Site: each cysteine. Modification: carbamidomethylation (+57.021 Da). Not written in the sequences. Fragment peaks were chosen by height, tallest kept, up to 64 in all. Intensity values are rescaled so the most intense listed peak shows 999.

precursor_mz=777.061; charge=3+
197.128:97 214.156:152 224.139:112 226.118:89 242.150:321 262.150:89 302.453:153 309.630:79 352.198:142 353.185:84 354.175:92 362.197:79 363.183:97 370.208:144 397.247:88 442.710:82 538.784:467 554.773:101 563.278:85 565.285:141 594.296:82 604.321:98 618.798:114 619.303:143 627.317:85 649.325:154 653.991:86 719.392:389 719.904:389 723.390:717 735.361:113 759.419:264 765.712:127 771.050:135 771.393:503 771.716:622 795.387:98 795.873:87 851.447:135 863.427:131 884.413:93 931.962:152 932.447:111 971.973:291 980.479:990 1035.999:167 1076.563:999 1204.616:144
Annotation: {"y(2) +SR": 262.150, "y(6)": 723.390, "y(6)++": 362.197, "y(7) +Q": 851.447, "y(9) +PQ": 1076.563, "y(9)++": 538.784, "y(10) +Q": 1204.616, "y(12)++ +HQ": 735.361, "y(14)++ +QQ": 863.427, "y(15)++ +H": 931.962, "y(16)++ +P": 980.479, "y(16)+++": 653.991, "b(2) +QL": 242.150, "b(3) +Q": 370.208, "b(5) +PH": 604.321, "b(9)++": 563.278, "b(10)++ +Q": 627.317, "y(10)-NH3++": 594.296, "y(16)-NH3++": 971.973, "y(17)-NH3++": 1035.999, "b(2)-H2O": 224.139, "b(3)-H2O": 352.198, "b(3)-NH3": 353.185, "b(9)-NH3++": 554.773, "b(10)-NH3++": 618.798, "b(13)-NH3++": 795.387, "a(2)": 214.156, "prec-H2O+++": 771.050, "prec-NH3+++": 771.393, "int(QP)": 226.118, "int(QQP)": 354.175, "b(10)-NH3++ M+1": 619.303}
Leading candidate: QLQPHQQHQQPQQPQHVSR
Confidence in the match: 0.99
Elemental formula: C98H153N37O30; Monoisotopic mass: 2328.1584 Da; Intensity explained: 71%

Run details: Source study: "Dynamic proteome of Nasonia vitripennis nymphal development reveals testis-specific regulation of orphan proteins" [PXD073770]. The material is from Nasonia vitripennis. The proteins were cleaved with trypsin. The measurements were made on Q Exactive HF.